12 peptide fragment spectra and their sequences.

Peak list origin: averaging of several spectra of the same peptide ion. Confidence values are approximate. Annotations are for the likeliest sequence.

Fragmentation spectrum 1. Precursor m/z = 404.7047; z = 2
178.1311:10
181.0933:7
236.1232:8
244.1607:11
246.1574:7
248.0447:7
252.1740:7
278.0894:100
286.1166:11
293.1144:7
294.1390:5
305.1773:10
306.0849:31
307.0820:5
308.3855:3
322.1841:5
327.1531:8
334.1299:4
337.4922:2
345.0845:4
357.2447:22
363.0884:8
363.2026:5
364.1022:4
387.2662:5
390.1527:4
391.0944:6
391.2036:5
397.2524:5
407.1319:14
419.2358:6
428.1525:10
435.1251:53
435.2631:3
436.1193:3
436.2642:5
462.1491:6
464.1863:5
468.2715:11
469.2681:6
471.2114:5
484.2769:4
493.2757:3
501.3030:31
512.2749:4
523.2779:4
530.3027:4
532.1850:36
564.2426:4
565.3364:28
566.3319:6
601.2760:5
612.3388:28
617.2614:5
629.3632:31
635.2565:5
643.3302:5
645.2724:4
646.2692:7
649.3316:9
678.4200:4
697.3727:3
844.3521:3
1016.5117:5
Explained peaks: y3+ 357.2447 | y5+ 501.3030 | y4-NH3+ 397.2524 | y5-NH3+ 484.2769
Peptide matches: {"C[Carbamidomethyl]FSGPLK": "90%"}
Chemical formula: C36H57N9O10S
Intensity explained: 9%
Residues whose order the peaks leave open: C1-F2, S3-G4, P5-K7

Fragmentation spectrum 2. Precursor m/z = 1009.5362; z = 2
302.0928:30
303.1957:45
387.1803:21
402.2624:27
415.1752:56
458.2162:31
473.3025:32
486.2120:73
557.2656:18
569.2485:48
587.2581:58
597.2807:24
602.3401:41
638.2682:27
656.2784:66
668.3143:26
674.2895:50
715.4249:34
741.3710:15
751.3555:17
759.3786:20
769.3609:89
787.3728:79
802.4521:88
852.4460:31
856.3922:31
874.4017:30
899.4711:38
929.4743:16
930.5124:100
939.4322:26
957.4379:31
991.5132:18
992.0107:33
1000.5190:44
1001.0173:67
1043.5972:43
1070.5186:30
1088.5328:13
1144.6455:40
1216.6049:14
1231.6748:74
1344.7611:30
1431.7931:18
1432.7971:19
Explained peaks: y3+ 303.1957 | y4+ 402.2624 | y5+ 473.3025 | y6+ 602.3401 | y7+ 715.4249 | y8+ 802.4521 | y9+ 930.5124 | y10+ 1043.5972 | y11+ 1144.6455 | y12+ 1231.6748 | y13+ 1344.7611 | y14+ 1431.7931 | b3+ 302.0928 | b4+ 415.1752 | b5+ 486.2120 | b6+ 587.2581 | b7+ 674.2895 | b8+ 787.3728 | b9+ 874.4017 | b11+ 1088.5328 | b12+ 1216.6049 | b6-H2O+ 569.2485 | b7-H2O+ 656.2784 | b8-H2O+ 769.3609 | b9-H2O+ 856.3922 | b10-H2O+ 957.4379 | b11-H2O+ 1070.5186 | a4+ 387.1803 | a5+ 458.2162 | a8+ 759.3786 | precursor-H2O++ 1000.5190 | precursor-NH3++ 1001.0173 | y14+ 13C 1432.7971
Peptide matches: {"ADDLATSLSTLQSLEAVVGK": "99%"}
Chemical formula: C86H148N22O33
Intensity explained: 84%
Residues whose order the peaks leave open: A1-D3, V18-K20

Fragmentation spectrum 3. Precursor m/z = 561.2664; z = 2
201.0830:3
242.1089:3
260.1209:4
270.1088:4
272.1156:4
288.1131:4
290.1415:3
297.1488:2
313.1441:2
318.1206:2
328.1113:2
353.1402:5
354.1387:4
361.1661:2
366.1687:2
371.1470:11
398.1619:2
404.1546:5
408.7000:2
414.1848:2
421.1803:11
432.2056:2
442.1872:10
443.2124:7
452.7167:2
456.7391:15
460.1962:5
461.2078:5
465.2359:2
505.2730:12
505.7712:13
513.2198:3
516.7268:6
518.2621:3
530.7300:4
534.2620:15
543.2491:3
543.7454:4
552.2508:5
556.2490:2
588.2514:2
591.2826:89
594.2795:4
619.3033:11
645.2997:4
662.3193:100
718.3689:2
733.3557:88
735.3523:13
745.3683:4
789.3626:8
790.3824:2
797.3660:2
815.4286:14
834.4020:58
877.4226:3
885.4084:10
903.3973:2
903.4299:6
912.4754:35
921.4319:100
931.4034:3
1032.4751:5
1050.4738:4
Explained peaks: y2+ 290.1415 | y3+ 421.1803 | y4+ 534.2620 | y5+ 591.2826 | y6+ 662.3193 | y7+ 733.3557 | y8+ 834.4020 | y9+ 921.4319 | y10+ 1050.4738 | b2+ 201.0830 | b3+ 288.1131 | b5+ 460.1962 | b7+ 588.2514 | y3-NH3+ 404.1546 | y8-H2O++ 408.7000 | y9-H2O+ 903.4299 | b4-H2O+ 371.1470 | b5-H2O+ 442.1872 | b6-H2O+ 513.2198 | a3+ 260.1209 | a5+ 432.2056 | precursor-H2O++ 552.2508 | internal EST 318.1206
Peptide matches: {"AESTAAGLMDR": "99%"}
Chemical formula: C44H76N14O18S
Intensity explained: 69%
Residues whose order the peaks leave open: D10-R11

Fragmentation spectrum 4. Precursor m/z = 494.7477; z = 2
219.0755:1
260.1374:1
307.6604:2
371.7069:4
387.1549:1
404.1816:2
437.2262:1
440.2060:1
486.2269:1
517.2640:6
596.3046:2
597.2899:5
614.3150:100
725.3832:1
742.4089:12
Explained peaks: y3+ 404.1816 | y4+ 517.2640 | y5+ 614.3150 | y5++ 307.6604 | y6+ 742.4089 | y6++ 371.7069 | y7++ 437.2262 | y3-NH3+ 387.1549 | y5-H2O+ 596.3046 | y5-NH3+ 597.2899 | y6-NH3+ 725.3832 | a2+ 219.0755 | precursor-NH3++ 486.2269 | internal MK 260.1374 | internal PLND 440.2060
Peptide matches: {"DMKPLNDR": "99%"}
Chemical formula: C40H69N13O14S
Intensity explained: 100%
Residues whose order the peaks leave open: N6-R8

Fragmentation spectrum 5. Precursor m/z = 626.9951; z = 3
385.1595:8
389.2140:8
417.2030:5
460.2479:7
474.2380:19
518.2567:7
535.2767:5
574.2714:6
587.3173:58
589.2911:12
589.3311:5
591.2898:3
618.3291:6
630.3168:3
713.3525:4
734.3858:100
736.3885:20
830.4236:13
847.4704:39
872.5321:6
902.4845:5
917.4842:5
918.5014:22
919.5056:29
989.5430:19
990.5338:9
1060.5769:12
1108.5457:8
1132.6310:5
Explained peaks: y4+ 474.2380 | y5+ 587.3173 | y6+ 734.3858 | y7+ 847.4704 | y8+ 918.5014 | y9+ 989.5430 | y10+ 1060.5769 | internal PTFA 417.2030 | y9+ 13C 990.5338
Peptide matches: {"DSVTPTFAAAALFINNAR": "90%"}
Chemical formula: C84H131N23O26
Intensity explained: 63%
Residues whose order the peaks leave open: D1-A8, N15-R18

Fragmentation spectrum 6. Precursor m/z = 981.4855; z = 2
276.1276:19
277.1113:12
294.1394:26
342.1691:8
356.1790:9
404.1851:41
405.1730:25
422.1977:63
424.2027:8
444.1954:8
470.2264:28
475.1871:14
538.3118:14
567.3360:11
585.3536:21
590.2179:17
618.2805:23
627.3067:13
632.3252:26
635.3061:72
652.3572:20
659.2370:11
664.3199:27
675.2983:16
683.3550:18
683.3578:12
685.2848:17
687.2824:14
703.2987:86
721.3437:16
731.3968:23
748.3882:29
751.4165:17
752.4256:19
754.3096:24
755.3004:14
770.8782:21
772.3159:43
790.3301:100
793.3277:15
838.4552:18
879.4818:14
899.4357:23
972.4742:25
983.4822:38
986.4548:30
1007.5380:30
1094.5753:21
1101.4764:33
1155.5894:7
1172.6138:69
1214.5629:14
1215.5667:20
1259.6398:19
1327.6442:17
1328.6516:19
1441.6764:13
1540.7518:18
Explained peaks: y2+ 294.1394 | y3+ 422.1977 | y5+ 635.3061 | y6+ 748.3882 | y10+ 1172.6138 | y11+ 1259.6398 | b5+ 475.1871 | b6+ 590.2179 | b7+ 703.2987 | b8+ 790.3301 | b10+ 986.4548 | b11+ 1101.4764 | b12+ 1214.5629 | b13+ 1327.6442 | b14+ 1441.6764 | b15+ 1540.7518 | y2-H2O+ 276.1276 | y2-NH3+ 277.1113 | y3-H2O+ 404.1851 | y3-NH3+ 405.1730 | y5-NH3+ 618.2805 | y10-NH3+ 1155.5894 | b7-H2O+ 685.2848 | b8-H2O+ 772.3159 | a7+ 675.2983 | precursor-H2O++ 972.4742 | internal NVQ 342.1691 | internal NVQQ 470.2264 | internal PVDLI 538.3118 | internal PVDLIN 652.3572 | b12+ 13C 1215.5667 | b13+ 13C 1328.6516
Peptide matches: {"ASMGQDLSPVDLINVQQF": "99%"}
Chemical formula: C85H136N22O29S
Intensity explained: 67%
Residues whose order the peaks leave open: A1-Q5, P9-V10, Q17-F18

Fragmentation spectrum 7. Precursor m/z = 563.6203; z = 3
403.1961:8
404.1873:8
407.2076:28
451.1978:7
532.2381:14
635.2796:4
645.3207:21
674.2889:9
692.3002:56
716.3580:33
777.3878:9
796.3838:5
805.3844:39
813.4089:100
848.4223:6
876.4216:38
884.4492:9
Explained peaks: y3+ 404.1873 | y4+ 532.2381 | y5+ 645.3207 | y6+ 716.3580 | y7+ 813.4089 | y7++ 407.2076 | y8+ 884.4492 | b6+ 451.1978 | b8+ 635.2796 | b9+ 692.3002 | b10+ 805.3844 | b10++ 403.1961 | b11+ 876.4216 | y7-NH3+ 796.3838 | b9-H2O+ 674.2889 | a10+ 777.3878 | a11+ 848.4223
Peptide matches: {"AGHGAGPSGLAPALQNDR": "99%"}
Chemical formula: C70H113N25O24
Intensity explained: 100%
Residues whose order the peaks leave open: A1-G6, P7-S8, N16-R18

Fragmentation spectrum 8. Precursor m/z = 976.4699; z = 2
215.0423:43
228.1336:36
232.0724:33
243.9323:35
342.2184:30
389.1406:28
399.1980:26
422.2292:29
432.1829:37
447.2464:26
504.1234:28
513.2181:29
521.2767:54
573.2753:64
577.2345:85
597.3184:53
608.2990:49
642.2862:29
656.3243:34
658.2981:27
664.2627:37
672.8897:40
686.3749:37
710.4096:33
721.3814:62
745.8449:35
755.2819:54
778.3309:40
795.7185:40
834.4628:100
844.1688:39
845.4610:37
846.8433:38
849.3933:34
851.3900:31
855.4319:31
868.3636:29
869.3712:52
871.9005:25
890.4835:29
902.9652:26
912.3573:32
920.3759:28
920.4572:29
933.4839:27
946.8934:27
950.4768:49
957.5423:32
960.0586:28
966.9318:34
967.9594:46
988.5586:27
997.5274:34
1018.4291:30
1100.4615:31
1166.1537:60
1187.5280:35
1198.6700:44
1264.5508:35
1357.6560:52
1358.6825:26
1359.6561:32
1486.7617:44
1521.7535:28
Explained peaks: y4+ 521.2767 | y5+ 608.2990 | y6+ 721.3814 | y7+ 834.4628 | y8+ 997.5274 | y11+ 1357.6560 | b2+ 232.0724 | b4+ 432.1829 | b6+ 755.2819 | b7+ 868.3636 | b5-H2O+ 577.2345 | b9-H2O+ 1100.4615 | precursor-NH3++ 967.9594
Peptide matches: {"AC[Carbamidomethyl]VTYC[Carbamidomethyl]ISYILSC[Carbamidomethyl]ITK": "99%"}
Chemical formula: C85H138N20O26S3
Intensity explained: 27%
Residues whose order the peaks leave open: A1-C2, V3-T4, C13-K16

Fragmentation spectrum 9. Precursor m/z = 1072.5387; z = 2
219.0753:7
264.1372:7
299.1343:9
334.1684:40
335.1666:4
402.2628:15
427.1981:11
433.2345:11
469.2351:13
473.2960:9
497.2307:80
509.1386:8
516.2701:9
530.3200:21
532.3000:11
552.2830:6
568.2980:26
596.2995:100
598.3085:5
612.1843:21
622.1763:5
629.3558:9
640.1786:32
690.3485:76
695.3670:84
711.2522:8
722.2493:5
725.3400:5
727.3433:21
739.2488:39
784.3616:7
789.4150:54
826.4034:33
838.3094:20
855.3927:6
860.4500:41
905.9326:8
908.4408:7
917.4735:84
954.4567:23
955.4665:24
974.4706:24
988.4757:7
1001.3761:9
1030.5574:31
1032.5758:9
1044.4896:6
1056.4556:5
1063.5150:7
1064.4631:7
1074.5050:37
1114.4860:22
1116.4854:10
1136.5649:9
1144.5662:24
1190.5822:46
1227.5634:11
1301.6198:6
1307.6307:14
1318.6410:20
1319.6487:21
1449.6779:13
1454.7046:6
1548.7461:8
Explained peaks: y4+ 402.2628 | y5+ 473.2960 | y6+ 530.3200 | y7+ 690.3485 | y8+ 789.4150 | y9+ 860.4500 | y10+ 917.4735 | y11+ 1030.5574 | y12+ 1190.5822 | y13+ 1318.6410 | y14+ 1449.6779 | y14++ 725.3400 | y15+ 1548.7461 | y17++ 905.9326 | b3+ 334.1684 | b4+ 497.2307 | b5+ 596.2995 | b6+ 695.3670 | b7+ 826.4034 | b8+ 954.4567 | b9+ 1114.4860 | b10+ 1227.5634 | b13+ 1454.7046 | y13-NH3+ 1301.6198 | a4+ 469.2351 | a5+ 568.2980 | precursor-H2O++ 1063.5150 | b3+ 13C 335.1666 | b8+ 13C 955.4665 | y13+ 13C 1319.6487
Peptide matches: {"AVYYVVMQC[Carbamidomethyl]LGAVC[Carbamidomethyl]GAGVVK": "99%"}
Chemical formula: C95H154N24O26S3
Intensity explained: 69%
Protein: Aquaporin PIP1-6 (PIP1-6, Q9ATN0)
Residues whose order the peaks leave open: A1-Y3, G17-K20

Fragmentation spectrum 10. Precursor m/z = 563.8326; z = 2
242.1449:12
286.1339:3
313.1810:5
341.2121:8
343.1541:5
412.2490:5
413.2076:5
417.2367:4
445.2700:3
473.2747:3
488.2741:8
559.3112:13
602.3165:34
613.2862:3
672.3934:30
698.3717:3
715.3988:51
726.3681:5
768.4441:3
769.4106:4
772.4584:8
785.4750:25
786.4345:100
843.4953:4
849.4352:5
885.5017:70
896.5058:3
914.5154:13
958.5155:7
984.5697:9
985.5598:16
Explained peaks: y3+ 417.2367 | y4+ 488.2741 | y5+ 602.3165 | y6+ 715.3988 | y7+ 786.4345 | y8+ 885.5017 | y9+ 984.5697 | b3+ 242.1449 | b4+ 341.2121 | b5+ 412.2490 | y6-NH3+ 698.3717 | y7-NH3+ 769.4106
Peptide matches: {"AAVVALNAEIR": "99%"}
Chemical formula: C49H87N15O15
Intensity explained: 66%
Residues whose order the peaks leave open: E9-R11

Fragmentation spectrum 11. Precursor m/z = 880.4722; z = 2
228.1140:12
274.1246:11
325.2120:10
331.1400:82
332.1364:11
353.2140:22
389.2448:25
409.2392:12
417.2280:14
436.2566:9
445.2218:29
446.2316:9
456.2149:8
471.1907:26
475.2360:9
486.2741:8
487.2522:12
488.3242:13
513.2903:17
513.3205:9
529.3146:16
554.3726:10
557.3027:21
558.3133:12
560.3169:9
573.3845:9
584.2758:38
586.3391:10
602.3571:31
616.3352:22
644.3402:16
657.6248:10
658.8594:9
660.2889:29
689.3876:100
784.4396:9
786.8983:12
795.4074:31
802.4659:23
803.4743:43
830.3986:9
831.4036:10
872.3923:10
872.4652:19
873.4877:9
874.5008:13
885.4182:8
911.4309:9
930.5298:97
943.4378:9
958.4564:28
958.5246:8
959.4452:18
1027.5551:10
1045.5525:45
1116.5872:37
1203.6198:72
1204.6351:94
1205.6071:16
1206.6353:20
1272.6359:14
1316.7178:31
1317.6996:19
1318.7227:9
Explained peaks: y3+ 389.2448 | y4+ 488.3242 | y5+ 602.3571 | y6+ 689.3876 | y7+ 802.4659 | y8+ 873.4877 | y9+ 930.5298 | y10+ 1045.5525 | y11+ 1116.5872 | y12+ 1203.6198 | y13+ 1316.7178 | y13++ 658.8594 | y15++ 795.4074 | b3+ 331.1400 | b5+ 557.3027 | b6+ 644.3402 | b8+ 830.3986 | b10+ 958.4564 | b13+ 1272.6359 | y7-H2O+ 784.4396 | y10-H2O+ 1027.5551 | y15-NH3++ 786.8983 | a5+ 529.3146 | a6+ 616.3352 | internal VC[Carbamidomethyl]IL 486.2741 | b5+ 13C 558.3133 | b10+ 13C 959.4452 | y12+ 13C 1204.6351 | y13+ 13C 1317.6996 | y13+ 13C2 1318.7227
Peptide matches: {"AVC[Carbamidomethyl]ILSAN[Deamidated]GAISNVTLR": "99%"}
Chemical formula: C74H130N22O25S
Intensity explained: 65%
Residues whose order the peaks leave open: A1-V2, T15-R17

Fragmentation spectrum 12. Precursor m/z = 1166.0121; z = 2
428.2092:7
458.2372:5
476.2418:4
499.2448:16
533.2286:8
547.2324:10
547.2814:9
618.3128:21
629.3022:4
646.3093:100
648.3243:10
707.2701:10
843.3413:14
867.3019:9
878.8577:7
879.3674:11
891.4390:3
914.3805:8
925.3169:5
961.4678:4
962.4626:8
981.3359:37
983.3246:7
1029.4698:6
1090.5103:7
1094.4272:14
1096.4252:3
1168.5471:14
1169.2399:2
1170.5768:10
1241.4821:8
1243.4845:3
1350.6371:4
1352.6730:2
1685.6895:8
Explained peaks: y5+ 547.2324 | y6+ 707.2701 | y7+ 867.3019 | y9+ 981.3359 | y10+ 1094.4272 | y11+ 1241.4821 | y15+ 1685.6895 | y15++ 843.3413 | y16++ 878.8577 | y17++ 914.3805 | b7+ 646.3093 | b10+ 961.4678 | b11+ 1090.5103 | b13+ 1350.6371 | a7+ 618.3128 | y16++ 13C 879.3674
Peptide matches: {"AFDGLAAPFAEFLGGC[Carbamidomethyl]C[Carbamidomethyl]ADEGR": "90%"}
Chemical formula: C101H147N27O33S2
Intensity explained: 68%
Residues whose order the peaks leave open: A1-L5, P8-A10, A18-R22

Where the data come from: The material is from Zea mays. Fragmentation by CID.